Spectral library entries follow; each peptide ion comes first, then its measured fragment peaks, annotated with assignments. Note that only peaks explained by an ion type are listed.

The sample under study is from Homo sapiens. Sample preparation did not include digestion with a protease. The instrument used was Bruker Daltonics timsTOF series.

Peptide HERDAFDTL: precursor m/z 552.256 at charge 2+
BEGIN PEAKS
538.23:0.058 <b4>;
581.28:0.054 <a5>;
592.24:0.046 <b5-NH3>;
609.27:0.125 <b5>;
728.34:0.097 <a6>;
756.34:0.337 <b6>;
819.39:0.038 <y7-H2O>;
837.41:0.073 <y7>;
871.36:0.999 <b7>;
944.42:0.047 <a8>;
954.40:0.184 <b8-H2O>;
966.45:0.190 <y8>;
972.42:0.410 <b8>;
1103.50:1.000 <precursor>
END PEAKS
Certainty: 99%

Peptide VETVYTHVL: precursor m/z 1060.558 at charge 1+
BEGIN PEAKS
330.16:0.072 <b3>;
368.22:0.196 <y3>;
402.17:0.051 <int(YTH)>;
411.22:0.069 <b4-H2O>;
469.27:0.054 <y4>;
493.22:0.054 <int(ETVY)>;
501.24:0.063 <int(VYTH)>;
574.27:0.041 <b5-H2O>;
632.33:0.177 <y5>;
675.34:0.090 <b6-H2O>;
693.34:0.083 <b6>;
731.39:0.091 <y6>;
802.40:0.251 <a7>;
812.39:0.131 <b7-H2O>;
830.40:0.592 <b7>;
901.47:0.146 <a8>;
911.45:0.111 <b8-H2O>;
929.47:1.000 <b8>;
1042.52:0.080 <precursor-H2O>
END PEAKS
Certainty: 99%

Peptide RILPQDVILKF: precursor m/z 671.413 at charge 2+
BEGIN PEAKS
383.27:0.028 <b3>;
407.26:0.032 <y3>;
524.83:0.017 <b9++>;
619.41:0.033 <y5>;
662.41:0.032 <precursor-H2O++>;
706.38:0.021 <b6-NH3>;
723.41:0.202 <b6>;
822.48:0.211 <b7>;
907.57:0.043 <a8>;
908.56:0.015 <a8 isotope>;
918.55:0.014 <b8-NH3>;
935.57:0.411 <b8>;
1020.66:0.070 <a9>;
1048.65:0.324 <b9>;
1341.82:1.000 <precursor>
END PEAKS
Certainty: 99%

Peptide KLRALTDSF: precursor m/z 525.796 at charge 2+
BEGIN PEAKS
434.25:0.084 <b8-H2O++>;
554.40:0.113 <a5>;
565.38:0.078 <b5-NH3>;
582.41:0.210 <b5>;
683.45:0.265 <b6>;
781.45:0.278 <b7-NH3>;
798.48:1.000 <b7>;
809.41:0.213 <y7>;
867.50:0.251 <b8-H2O>;
885.51:0.603 <b8>;
922.49:0.332 <y8>;
1050.59:0.945 <precursor>
END PEAKS
Certainty: 99%